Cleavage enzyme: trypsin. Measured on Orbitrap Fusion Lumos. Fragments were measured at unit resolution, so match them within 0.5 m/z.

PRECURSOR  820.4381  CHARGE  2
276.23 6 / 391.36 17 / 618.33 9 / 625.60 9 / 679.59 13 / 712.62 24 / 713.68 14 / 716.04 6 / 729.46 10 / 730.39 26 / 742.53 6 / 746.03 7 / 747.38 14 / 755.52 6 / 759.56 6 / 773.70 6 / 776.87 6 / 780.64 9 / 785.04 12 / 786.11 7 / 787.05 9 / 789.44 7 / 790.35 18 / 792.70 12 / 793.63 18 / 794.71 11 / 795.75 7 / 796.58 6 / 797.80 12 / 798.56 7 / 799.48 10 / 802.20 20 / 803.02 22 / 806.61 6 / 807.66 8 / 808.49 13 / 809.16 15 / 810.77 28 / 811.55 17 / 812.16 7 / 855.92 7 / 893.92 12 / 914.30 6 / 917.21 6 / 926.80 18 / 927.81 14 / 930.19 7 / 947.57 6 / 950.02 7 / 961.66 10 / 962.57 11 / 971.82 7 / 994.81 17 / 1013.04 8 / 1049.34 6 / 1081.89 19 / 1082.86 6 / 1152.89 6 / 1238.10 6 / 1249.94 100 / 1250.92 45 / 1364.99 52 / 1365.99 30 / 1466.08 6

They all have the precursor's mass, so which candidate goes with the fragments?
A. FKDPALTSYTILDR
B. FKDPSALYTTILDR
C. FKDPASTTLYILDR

Choice C (FKDPASTTLYILDR).

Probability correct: 99%
Fragment ions:
276.23	b2
391.36	b3
625.60	y11(2+)
679.59	y5
729.46	b7-H2O
747.38	y13(2+) or b7
792.70	y6
893.92	y7
961.66	b9
994.81	y8
1081.89	y9
1082.86	y9 13C
1152.89	y10
1238.10	b11
1249.94	y11
1250.92	y11 13C
1364.99	y12
1365.99	y12 13C
1466.08	b13